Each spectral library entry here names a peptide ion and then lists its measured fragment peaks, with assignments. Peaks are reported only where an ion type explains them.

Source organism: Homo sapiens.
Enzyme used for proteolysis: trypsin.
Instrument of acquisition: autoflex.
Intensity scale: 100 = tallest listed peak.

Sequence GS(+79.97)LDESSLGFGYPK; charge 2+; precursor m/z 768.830
1199.553 (rel. 22) y_11
1195.522 (rel. 7) b_12-H3PO4
1084.532 (rel. 23) y_10
1032.466 (rel. 7) b_11-H3PO4
975.438 (rel. 6) b_10-H3PO4
955.484 (rel. 58) y_9
868.452 (rel. 29) y_8
828.371 (rel. 5) b_9-H3PO4
781.419 (rel. 19) y_7
771.350 (rel. 14) b_8-H3PO4
759.817 (rel. 3) prec-H2O++
719.842 (rel. 100) prec-H3PO4++
668.336 (rel. 53) y_6
658.264 (rel. 6) b_7-H3PO4
656.818 (rel. 3) y_12++
611.317 (rel. 13) y_5
582.176 (rel. 5) b_5
571.230 (rel. 17) b_6-H3PO4
484.202 (rel. 28) b_5-H3PO4
464.248 (rel. 16) y_4
407.225 (rel. 9) y_3
355.158 (rel. 15) b_4-H3PO4
244.164 (rel. 12) y_2
240.135 (rel. 6) b_3-H3PO4
Confidence: 99%